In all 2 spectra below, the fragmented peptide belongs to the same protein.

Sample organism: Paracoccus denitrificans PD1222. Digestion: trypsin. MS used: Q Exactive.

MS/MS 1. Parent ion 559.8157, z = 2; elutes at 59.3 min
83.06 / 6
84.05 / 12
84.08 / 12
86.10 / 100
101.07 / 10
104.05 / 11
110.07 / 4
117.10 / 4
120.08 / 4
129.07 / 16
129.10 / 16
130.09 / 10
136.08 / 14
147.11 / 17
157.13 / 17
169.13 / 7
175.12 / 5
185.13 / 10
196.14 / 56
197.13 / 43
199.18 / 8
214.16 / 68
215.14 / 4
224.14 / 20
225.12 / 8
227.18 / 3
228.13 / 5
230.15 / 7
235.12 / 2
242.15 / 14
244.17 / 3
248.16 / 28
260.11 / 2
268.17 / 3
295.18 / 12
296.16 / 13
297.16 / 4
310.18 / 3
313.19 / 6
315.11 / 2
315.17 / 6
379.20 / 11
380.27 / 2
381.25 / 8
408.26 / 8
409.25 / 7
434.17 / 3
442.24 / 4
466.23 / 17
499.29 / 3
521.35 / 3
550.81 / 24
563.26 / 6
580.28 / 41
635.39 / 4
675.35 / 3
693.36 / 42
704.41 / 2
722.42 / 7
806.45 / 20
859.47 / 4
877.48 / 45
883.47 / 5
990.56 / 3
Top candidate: QIALINSMTK (99%)
Interpreted peaks:
L/I immonium	86.10
a2	214.16
y8	877.48
y6	693.36
y5	580.28
y2	248.16
precursor-H2O++	550.81
b2-H2O	224.14
y7	806.45
internal IA-CO	157.13
y4	466.23
y1	147.11
y1-H2O	129.10
b2	242.15
b3-NH3	296.16
Q-NH3 immonium	84.05
b3-H2O	295.18
K-NH3 immonium	84.08
M immonium	104.05
y3	379.20
a1	101.07
y1-NH3	130.09
internal IA	185.13
internal LI-CO	199.18
b4-H2O	408.26
b2-NH3	225.12
b7-H2O	722.42
y2-H2O	230.15
b4-NH3	409.25
b3	313.19
y5-NH3	563.26
internal INS	315.17
internal IN	228.13
y8-H2O	859.47
internal INS-H2O	297.16
b6-H2O	635.39
b5-H2O	521.35
y6-H2O	675.35
y9	990.56
internal NSMT	434.17
internal LI	227.18

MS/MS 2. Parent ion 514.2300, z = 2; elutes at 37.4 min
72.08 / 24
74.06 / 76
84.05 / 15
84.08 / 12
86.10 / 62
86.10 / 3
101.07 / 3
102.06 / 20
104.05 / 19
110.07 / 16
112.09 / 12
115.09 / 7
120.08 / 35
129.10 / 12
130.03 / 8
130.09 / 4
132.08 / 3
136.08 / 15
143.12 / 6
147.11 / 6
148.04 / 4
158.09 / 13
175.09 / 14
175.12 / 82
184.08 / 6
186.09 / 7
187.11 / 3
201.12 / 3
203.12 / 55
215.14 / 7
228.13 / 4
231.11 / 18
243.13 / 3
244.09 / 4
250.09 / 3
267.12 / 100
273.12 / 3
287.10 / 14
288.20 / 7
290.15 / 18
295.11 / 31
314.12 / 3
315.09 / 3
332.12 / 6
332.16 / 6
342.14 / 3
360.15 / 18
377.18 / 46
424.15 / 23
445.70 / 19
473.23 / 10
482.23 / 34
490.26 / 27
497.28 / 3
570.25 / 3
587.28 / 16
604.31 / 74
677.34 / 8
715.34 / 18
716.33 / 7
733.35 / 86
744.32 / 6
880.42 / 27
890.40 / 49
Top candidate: M(ox)FENLSDR (99%)
Interpreted peaks:
a2	267.12
y6	733.35
y1	175.12
y5	604.31
L/I immonium	86.10
y3	377.18
F immonium	120.08
precursor-CH4SO++	482.23
b2	295.11
y4	490.26
y7	880.42
b3	424.15
E immonium	102.06
M immonium	104.05
b2-CH4SO	231.11
y3-NH3	360.15
y6-H2O	715.34
y2	290.15
y5-NH3	587.28
E-H2O immonium	84.05
y1-NH3	158.09
R-NH3 immonium	112.09
internal NL	228.13
internal EN	244.09
internal LS	201.12
y2-NH3	273.12

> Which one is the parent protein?
Signal recognition particle protein (ffh, A1B8V0).

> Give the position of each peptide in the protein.
MFENLSDR (1-8), QIALINSMTK (377-386).

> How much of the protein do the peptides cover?
Covered residues: 18/498 (4%).